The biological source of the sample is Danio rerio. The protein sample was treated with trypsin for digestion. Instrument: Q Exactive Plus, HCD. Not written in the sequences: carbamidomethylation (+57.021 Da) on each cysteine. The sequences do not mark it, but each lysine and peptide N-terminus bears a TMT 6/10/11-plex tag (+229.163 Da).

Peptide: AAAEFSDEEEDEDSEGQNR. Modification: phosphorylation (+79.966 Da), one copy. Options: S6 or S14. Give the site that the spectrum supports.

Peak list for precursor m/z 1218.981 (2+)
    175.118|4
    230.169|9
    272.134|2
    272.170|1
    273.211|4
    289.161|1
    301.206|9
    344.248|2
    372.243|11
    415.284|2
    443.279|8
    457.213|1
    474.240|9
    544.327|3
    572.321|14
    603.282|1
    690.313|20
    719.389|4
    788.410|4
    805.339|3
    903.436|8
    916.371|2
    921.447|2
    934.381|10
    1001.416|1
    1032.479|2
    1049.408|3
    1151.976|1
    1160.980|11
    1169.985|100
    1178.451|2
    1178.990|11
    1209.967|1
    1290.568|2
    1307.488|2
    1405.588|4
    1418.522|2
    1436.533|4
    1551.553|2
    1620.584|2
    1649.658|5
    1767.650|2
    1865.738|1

The answer is S6, corresponding to AAAEFS[+79.9663]DEEEDEDSEGQNR. A fit to y6 at 690.313, y8 at 934.381 and y12 at 1436.533 is obtained with S6 and not with S14.

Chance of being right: 0.99
Peak labels:
  175.118 y1
  230.169 whole tag
  272.134 y2-NH3
  273.211 a1
  289.161 y2
  301.206 b1
  344.248 a2
  372.243 b2
  415.284 a3
  443.279 b3
  457.213 y4-NH3
  474.240 y4
  544.327 a4
  572.321 b4
  603.282 y5
  690.313 y6
  719.389 b5
  788.410 b6-H3PO4
  805.339 y7
  903.436 b7-H3PO4
  916.371 y8-H2O
  934.381 y8
  1001.416 b7
  1032.479 b8-H3PO4
  1049.408 y9
  1169.985 precursor-H3PO4 2+
  1178.451 y10
  1209.967 precursor-H2O 2+
  1290.568 b10-H3PO4
  1307.488 y11
  1405.588 b11-H3PO4
  1418.522 y12-H2O
  1436.533 y12
  1551.553 y13
  1620.584 y14-H3PO4
  1649.658 b13-H3PO4
  1767.650 y15-H3PO4
  1865.738 b15-H3PO4